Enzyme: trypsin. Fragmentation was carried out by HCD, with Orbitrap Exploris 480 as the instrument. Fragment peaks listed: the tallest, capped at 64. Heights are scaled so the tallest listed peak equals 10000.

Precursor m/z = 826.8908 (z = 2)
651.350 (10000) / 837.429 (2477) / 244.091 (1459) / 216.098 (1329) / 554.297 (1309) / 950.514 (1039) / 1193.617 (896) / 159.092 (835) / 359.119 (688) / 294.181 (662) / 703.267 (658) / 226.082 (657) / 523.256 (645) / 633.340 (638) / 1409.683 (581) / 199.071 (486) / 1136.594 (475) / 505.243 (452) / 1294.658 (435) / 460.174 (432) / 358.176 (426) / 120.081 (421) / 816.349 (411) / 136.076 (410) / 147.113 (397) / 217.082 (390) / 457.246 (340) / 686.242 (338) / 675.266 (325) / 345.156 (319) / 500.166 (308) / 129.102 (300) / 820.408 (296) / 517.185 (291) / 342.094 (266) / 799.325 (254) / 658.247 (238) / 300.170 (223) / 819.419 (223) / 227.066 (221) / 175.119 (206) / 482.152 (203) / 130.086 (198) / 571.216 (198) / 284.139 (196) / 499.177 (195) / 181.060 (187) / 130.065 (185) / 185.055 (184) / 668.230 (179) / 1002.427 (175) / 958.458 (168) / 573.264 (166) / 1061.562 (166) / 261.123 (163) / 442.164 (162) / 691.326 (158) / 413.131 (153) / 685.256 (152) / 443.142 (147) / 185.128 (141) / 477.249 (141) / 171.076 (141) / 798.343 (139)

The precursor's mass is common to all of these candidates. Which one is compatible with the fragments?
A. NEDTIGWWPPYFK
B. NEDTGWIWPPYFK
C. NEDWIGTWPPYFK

Select B (NEDTGWIWPPYFK). Counting the matched b and y ions gives 14 for A, 18 for B and 12 for C.

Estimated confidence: almost certain
Fragment ions:
147.113 → y1
294.181 → y2
457.246 → y3
554.297 → y4
651.350 → y5
837.429 → y6
950.514 → y7
1136.594 → y8
1193.617 → y9
1294.658 → y10
1409.683 → y11
244.091 → b2
359.119 → b3
460.174 → b4
517.185 → b5
703.267 → b6
816.349 → b7
1002.427 → b8
129.102 → y1-H2O
130.086 → y1-NH3
820.408 → y6-NH3
226.082 → b2-H2O
227.066 → b2-NH3
342.094 → b3-NH3
443.142 → b4-NH3
499.177 → b5-H2O
500.166 → b5-NH3
685.256 → b6-H2O
686.242 → b6-NH3
798.343 → b7-H2O
799.325 → b7-NH3
216.098 → a2
199.071 → int(DT-H2O)
217.082 → int(DT)
261.123 → int(PY)
284.139 → int(WP)
300.170 → int(WI)
345.156 → int(TGW)
358.176 → int(PPY)
505.243 → int(PPYF)
120.081 → F immonium
136.076 → Y immonium
159.092 → W immonium